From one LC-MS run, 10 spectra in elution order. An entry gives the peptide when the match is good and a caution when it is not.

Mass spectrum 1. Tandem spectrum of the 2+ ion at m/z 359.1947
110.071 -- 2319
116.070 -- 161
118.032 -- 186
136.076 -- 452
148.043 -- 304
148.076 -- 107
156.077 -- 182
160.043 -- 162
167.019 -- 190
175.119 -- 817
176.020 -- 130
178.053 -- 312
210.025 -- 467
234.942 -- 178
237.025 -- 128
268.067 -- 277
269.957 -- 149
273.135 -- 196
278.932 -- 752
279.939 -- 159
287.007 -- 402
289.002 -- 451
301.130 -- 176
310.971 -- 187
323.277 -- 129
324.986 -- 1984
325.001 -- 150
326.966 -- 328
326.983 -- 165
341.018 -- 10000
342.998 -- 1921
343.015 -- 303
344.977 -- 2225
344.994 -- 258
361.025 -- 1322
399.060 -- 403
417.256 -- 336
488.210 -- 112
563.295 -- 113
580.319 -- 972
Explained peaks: nothing assigned
Best match: none found
Neutral mass: 716.375 Da

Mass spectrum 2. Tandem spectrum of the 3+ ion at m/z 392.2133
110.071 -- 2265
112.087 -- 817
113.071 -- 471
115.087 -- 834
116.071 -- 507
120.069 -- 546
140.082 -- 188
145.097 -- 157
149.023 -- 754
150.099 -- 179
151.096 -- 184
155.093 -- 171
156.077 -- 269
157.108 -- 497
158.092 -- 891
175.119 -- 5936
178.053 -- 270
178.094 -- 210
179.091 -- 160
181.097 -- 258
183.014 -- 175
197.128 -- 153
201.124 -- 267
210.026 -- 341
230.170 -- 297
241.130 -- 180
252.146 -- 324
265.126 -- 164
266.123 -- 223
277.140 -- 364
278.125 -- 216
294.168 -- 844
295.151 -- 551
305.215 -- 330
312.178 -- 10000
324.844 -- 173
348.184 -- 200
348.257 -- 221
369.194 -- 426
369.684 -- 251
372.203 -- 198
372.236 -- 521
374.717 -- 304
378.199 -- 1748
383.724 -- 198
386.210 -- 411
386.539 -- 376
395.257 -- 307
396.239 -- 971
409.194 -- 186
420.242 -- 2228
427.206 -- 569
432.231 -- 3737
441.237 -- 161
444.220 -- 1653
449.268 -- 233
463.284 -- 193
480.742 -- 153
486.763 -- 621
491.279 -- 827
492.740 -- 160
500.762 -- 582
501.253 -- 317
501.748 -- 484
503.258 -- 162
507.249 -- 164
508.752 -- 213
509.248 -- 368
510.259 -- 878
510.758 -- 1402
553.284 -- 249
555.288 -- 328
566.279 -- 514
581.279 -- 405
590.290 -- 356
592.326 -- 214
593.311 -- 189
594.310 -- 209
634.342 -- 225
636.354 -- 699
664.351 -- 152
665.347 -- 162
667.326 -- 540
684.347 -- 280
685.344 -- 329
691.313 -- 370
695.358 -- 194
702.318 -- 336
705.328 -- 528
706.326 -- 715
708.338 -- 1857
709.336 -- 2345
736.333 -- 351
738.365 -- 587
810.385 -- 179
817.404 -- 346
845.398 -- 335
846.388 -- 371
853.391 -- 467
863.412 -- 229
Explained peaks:
175.12 → y1+ +R
312.18 → y2+ +H
427.21 → y3+ +D
684.35 → y5+ +TR
378.20 → y6++ +A
420.24 → b1+ +[TMTpro]-D
491.28 → b2+ +A
592.33 → b3+ +T
374.72 → b4++ +R
432.23 → b5++ +D
500.76 → b6++ +H
157.11 → y1-H2O+
158.09 → y1-NH3+
294.17 → y2-H2O+
295.15 → y2-NH3+
409.19 → y3-H2O+
566.28 → y4-NH3+
667.33 → y5-NH3+
738.37 → y6-NH3+
369.19 → y6-H2O++
369.68 → y6-NH3++
463.28 → a2+
386.21 → precursor-H2O+++
386.54 → precursor-NH3+++
444.22 → internal-ATRD
110.07 → imm H
112.09 → imm R-NH3
305.22 → intact tag
Best match: [TMTpro]-DATRDHR (confidence 0.90)
Neutral mass: 1173.618 Da

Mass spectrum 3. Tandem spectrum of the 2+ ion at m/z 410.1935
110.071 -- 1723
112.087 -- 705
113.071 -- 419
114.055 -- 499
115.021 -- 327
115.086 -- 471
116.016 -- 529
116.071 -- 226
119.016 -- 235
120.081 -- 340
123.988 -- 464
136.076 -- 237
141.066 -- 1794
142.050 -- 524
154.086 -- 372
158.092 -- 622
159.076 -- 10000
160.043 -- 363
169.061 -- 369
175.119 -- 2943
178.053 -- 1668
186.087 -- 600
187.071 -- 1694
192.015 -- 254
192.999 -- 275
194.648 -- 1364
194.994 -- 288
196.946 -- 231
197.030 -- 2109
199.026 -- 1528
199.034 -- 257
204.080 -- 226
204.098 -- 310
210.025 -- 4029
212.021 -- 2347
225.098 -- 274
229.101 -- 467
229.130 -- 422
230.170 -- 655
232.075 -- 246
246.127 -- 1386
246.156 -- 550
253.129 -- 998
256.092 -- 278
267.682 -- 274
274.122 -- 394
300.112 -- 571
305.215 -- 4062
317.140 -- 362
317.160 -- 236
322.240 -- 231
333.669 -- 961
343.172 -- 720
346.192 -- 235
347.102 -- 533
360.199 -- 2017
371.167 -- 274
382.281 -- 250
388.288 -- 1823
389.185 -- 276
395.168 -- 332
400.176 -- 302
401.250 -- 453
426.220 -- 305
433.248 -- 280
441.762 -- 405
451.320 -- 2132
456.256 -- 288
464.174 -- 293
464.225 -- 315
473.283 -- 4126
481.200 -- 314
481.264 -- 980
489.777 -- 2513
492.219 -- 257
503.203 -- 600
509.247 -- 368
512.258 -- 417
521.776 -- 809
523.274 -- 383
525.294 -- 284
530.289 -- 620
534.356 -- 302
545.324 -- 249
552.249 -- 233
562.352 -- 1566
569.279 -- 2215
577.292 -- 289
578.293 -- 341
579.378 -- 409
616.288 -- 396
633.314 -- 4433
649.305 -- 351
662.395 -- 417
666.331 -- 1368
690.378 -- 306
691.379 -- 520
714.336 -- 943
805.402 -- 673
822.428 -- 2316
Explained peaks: nothing assigned
Best match: unknown
Neutral mass: 818.372 Da

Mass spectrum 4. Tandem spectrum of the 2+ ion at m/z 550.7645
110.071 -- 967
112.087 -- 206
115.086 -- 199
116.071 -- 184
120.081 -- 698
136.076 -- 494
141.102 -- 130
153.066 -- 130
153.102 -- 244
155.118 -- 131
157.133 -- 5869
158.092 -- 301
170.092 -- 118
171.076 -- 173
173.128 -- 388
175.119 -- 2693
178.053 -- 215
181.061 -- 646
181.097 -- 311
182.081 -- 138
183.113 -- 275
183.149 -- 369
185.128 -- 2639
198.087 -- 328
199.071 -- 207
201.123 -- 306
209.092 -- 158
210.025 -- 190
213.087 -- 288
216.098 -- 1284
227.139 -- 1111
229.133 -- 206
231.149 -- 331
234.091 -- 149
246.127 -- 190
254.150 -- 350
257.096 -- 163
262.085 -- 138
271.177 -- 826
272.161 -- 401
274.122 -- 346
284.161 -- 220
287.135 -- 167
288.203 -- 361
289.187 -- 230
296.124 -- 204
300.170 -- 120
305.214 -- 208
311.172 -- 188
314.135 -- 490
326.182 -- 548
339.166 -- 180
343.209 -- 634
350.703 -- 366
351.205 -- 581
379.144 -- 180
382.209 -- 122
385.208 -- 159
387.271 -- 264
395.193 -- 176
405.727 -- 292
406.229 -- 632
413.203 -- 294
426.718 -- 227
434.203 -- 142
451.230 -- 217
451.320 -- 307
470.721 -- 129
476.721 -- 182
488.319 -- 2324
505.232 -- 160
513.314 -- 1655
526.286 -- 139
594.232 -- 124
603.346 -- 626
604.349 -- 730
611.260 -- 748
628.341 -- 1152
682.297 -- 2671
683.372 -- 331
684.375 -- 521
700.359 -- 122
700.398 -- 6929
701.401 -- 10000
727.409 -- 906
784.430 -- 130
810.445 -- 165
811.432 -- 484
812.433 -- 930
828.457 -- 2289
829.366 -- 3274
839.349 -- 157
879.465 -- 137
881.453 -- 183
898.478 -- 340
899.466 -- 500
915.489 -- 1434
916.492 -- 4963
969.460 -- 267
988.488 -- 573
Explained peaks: nothing assigned
Best match: no confident match
Neutral mass: 1099.514 Da

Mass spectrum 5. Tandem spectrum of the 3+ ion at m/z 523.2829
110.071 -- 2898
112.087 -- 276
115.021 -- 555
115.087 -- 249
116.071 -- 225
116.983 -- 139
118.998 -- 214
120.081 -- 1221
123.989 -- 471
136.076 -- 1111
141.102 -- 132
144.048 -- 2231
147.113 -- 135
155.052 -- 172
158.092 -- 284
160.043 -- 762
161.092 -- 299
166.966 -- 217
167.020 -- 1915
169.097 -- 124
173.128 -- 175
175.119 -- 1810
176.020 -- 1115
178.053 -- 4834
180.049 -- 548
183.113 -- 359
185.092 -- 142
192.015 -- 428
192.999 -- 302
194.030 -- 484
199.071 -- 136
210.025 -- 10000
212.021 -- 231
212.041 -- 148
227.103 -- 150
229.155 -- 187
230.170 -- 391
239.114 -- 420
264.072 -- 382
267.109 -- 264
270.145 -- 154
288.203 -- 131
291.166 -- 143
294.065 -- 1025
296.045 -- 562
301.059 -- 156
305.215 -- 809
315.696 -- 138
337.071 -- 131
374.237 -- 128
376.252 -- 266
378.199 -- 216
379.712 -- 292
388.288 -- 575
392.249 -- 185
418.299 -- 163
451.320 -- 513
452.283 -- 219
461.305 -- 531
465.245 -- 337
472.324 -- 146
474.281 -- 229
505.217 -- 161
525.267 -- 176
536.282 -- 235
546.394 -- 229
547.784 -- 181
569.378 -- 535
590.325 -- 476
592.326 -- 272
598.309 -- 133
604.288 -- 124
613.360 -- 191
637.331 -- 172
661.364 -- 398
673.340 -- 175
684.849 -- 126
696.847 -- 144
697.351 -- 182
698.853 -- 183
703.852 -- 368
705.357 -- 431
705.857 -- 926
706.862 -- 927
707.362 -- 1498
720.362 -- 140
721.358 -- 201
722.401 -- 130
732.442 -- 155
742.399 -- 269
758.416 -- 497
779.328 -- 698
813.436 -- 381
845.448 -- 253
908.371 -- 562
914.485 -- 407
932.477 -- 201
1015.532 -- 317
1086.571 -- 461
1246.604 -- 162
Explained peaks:
175.12 → y1+ +R
288.20 → y2+ +L
474.28 → y3+ +W
315.70 → y4++ +R
465.25 → b1+ +[TMTpro]-C[Carbamidomethyl]
536.28 → b2+ +A
637.33 → b3+ +T
547.78 → b7++
158.09 → y1-NH3+
613.36 → y4-NH3+
742.40 → y5-NH3+
813.44 → y6-NH3+
914.49 → y7-NH3+
1015.53 → y8-NH3+
1086.57 → y9-NH3+
720.36 → b4-H2O+
112.09 → imm R-NH3
305.22 → intact tag
Best match: [TMTpro]-C[Carbamidomethyl]ATTAERWLR (confidence 0.90)
Neutral mass: 1566.827 Da

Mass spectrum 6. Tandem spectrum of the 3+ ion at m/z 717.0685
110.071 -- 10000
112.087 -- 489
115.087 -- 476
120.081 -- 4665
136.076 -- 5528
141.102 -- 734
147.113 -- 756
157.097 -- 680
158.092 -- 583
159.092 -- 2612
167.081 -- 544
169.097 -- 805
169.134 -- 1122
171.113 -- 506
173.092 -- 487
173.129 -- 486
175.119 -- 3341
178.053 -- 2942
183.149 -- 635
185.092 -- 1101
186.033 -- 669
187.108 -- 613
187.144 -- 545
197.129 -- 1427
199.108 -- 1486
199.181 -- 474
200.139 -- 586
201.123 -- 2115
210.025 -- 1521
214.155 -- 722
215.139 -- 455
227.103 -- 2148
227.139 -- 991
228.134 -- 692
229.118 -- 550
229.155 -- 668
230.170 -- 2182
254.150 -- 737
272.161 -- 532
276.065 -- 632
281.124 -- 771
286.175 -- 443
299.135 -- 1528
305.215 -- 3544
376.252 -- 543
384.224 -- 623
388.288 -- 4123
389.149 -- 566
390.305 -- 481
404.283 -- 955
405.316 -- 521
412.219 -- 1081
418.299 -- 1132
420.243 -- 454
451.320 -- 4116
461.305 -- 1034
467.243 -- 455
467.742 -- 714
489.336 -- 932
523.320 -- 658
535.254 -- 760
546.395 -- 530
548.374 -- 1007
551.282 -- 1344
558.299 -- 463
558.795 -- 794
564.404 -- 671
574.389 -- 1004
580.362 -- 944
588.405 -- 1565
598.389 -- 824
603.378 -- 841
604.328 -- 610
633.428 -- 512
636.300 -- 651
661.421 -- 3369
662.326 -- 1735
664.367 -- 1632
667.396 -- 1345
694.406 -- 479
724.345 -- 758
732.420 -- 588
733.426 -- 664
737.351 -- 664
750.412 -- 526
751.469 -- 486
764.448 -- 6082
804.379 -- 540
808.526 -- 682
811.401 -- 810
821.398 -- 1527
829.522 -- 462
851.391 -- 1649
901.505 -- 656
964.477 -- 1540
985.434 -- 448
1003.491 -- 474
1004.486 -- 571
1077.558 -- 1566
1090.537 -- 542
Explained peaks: nothing assigned
Best match: no confident match
Neutral mass: 2148.184 Da

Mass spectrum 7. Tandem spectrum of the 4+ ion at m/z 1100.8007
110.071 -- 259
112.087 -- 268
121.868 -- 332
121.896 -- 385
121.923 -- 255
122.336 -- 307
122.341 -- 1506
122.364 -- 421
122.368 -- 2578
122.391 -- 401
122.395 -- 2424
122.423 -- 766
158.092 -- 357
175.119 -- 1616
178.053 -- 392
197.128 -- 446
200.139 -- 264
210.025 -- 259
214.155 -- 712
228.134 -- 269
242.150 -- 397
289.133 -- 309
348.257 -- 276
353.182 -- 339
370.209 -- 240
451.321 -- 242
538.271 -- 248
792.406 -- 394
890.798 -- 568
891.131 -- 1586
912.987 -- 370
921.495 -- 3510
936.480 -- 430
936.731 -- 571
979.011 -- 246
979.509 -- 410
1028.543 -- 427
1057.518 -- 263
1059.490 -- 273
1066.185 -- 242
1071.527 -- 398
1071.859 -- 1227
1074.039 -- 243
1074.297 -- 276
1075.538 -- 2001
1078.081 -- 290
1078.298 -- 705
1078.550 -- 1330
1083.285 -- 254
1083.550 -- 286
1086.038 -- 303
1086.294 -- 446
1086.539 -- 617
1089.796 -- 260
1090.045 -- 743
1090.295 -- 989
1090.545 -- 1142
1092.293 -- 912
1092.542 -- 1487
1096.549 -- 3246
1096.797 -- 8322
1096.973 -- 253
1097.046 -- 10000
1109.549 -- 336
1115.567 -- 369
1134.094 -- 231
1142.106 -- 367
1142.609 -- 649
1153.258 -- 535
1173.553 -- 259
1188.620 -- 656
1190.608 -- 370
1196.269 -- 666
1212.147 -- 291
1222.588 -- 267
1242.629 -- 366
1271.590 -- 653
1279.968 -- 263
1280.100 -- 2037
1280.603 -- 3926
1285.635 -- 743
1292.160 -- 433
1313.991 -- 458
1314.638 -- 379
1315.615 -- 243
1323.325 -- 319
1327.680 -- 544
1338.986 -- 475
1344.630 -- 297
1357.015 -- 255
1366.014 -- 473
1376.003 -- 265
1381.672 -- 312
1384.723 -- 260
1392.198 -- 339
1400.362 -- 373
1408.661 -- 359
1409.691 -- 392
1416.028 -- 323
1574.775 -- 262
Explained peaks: nothing assigned
Best match: unidentified
Neutral mass: 4399.174 Da

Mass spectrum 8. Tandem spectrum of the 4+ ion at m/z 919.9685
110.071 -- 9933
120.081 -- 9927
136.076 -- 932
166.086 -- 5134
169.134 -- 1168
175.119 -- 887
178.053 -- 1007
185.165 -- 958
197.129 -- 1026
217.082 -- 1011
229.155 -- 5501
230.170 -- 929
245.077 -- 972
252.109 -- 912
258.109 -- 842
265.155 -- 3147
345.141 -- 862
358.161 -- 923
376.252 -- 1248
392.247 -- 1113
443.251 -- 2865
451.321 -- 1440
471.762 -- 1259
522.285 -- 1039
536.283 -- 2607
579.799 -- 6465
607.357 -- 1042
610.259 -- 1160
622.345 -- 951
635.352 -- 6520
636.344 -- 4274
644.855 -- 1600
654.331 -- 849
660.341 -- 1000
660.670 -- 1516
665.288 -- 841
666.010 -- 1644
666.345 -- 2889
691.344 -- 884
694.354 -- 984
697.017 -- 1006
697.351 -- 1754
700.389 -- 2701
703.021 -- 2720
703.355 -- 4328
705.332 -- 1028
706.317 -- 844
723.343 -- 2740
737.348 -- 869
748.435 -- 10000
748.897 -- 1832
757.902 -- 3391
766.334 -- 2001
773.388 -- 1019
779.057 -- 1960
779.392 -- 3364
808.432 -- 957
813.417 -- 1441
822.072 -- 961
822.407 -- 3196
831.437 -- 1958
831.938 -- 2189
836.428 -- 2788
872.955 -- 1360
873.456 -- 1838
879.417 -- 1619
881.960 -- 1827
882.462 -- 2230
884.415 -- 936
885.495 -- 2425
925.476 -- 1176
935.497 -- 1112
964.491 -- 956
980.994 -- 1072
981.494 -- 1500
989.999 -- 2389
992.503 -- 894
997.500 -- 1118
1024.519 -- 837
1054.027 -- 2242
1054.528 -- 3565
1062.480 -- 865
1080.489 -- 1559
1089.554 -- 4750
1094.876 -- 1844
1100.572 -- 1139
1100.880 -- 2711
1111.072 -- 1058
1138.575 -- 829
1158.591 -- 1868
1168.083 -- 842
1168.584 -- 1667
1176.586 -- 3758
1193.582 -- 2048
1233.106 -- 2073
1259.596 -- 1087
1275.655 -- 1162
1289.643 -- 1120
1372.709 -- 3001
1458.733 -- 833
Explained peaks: nothing assigned
Best match: no reliable match
Neutral mass: 3675.845 Da

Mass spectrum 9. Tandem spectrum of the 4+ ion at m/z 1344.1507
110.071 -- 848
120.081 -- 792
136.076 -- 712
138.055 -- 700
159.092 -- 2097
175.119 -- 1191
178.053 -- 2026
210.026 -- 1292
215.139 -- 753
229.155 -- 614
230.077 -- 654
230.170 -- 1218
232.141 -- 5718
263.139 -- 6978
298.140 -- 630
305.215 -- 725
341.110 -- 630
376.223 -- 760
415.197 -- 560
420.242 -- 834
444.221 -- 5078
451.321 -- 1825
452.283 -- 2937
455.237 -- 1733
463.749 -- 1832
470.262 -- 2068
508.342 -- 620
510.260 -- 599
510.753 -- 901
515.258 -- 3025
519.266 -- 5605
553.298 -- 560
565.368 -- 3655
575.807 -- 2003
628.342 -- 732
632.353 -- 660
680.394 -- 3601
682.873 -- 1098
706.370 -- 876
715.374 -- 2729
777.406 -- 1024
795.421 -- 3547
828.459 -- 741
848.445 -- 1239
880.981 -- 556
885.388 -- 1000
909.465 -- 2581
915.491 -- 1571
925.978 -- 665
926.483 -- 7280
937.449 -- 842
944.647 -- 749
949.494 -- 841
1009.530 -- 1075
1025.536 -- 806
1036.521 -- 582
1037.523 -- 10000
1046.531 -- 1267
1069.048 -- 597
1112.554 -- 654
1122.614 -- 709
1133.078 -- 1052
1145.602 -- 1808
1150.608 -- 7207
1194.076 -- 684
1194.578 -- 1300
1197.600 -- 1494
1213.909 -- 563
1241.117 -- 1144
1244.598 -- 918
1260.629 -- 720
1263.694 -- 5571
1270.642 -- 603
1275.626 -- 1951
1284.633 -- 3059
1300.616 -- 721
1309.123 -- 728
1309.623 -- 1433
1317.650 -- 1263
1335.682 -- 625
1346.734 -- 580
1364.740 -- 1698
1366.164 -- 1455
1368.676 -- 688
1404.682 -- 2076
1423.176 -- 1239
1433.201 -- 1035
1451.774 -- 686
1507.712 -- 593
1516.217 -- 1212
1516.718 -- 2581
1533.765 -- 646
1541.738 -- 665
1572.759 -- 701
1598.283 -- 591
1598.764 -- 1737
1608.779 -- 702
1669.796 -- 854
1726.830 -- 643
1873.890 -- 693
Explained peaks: nothing assigned
Best match: unknown
Neutral mass: 5372.574 Da

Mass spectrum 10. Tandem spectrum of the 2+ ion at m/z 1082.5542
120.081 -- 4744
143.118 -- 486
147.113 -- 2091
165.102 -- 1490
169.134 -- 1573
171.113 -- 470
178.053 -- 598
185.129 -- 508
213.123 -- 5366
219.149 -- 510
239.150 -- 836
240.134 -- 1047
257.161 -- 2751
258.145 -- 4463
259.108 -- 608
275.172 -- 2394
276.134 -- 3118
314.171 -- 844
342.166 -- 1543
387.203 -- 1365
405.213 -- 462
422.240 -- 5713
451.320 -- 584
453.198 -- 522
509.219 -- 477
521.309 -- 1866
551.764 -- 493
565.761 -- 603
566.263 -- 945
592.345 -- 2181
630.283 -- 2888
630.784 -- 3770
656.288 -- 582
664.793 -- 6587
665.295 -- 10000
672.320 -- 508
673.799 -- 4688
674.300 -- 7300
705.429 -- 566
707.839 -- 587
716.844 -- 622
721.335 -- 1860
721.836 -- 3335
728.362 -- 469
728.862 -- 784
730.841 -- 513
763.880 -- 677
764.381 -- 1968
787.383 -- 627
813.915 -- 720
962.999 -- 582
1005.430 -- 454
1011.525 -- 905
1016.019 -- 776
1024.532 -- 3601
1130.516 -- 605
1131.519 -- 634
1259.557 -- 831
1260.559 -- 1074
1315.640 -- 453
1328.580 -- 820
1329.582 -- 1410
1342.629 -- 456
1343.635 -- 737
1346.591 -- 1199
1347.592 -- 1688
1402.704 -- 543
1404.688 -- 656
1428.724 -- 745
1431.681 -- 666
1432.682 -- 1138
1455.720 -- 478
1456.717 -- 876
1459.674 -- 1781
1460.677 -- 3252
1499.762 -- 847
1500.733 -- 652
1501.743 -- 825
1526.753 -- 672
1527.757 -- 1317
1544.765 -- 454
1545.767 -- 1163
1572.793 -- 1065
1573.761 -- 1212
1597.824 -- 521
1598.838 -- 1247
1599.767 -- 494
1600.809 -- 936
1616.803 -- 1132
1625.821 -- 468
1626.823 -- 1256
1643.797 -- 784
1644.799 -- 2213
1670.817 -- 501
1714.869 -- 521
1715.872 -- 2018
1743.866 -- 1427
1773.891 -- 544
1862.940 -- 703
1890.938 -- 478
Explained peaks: nothing assigned
Best match: not identified
Neutral mass: 2163.094 Da

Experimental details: Organisms in this study: Acyrthosiphon pisum and Mus musculus. Proteins were proteolysed with trypsin. Fragmentation = HCD.